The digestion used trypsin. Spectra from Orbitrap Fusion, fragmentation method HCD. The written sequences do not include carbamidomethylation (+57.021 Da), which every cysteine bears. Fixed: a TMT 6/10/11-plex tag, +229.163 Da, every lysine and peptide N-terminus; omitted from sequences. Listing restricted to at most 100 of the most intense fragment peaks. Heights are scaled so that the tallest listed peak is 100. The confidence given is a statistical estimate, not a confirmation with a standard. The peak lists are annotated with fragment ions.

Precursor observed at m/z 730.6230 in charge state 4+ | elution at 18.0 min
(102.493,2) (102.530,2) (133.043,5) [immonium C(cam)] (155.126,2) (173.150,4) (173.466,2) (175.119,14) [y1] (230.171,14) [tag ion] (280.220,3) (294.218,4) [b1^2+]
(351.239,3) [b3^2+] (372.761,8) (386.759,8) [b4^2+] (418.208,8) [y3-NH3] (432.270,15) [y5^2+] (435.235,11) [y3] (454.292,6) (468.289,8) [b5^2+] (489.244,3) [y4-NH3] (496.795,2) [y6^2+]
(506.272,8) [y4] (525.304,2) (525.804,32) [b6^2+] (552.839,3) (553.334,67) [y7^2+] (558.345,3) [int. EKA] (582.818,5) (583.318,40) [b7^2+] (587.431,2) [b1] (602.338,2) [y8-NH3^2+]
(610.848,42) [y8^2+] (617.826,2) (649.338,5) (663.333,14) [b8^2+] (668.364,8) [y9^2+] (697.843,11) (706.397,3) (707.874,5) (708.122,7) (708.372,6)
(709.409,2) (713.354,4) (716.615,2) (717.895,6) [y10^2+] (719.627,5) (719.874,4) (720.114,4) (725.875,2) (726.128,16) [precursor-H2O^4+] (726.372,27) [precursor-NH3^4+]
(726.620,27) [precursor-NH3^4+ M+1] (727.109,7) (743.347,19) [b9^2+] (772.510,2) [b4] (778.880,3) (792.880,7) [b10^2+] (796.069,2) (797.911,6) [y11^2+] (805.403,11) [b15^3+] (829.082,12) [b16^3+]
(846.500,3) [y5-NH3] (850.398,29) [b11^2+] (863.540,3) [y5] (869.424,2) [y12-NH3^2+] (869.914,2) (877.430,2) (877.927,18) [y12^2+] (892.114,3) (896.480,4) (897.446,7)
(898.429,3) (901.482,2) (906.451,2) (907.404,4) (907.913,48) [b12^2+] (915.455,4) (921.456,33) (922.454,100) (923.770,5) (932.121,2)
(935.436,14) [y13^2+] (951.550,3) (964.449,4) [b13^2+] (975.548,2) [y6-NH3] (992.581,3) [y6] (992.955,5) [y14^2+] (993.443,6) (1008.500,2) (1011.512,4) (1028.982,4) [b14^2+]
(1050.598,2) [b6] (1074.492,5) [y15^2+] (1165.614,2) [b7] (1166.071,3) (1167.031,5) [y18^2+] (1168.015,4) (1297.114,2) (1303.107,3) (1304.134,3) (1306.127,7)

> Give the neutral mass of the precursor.
With 1.00728 as the proton mass, (m/z − 1.00728) × 4 = 2918.463 Da.

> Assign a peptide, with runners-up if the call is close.
KGGAYDDCCVDDIEKAPYR, 0.99

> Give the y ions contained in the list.
y1, y3, y4, y5, y6, y7, y8, y9, y10, y11, y12, y13, y14, y15 and y18.

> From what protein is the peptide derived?
Pherophorin domain-containing protein (CHLRE_03g155300v5, A0A2K3DW03), residues 411 to 429.

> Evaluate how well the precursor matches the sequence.
Theoretical m/z = 730.6201, thus error = +4.0 ppm.

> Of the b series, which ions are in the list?
b1, b3, b4, b5, b6, b7, b8, b9, b10, b11, b12, b13, b14, b15 and b16.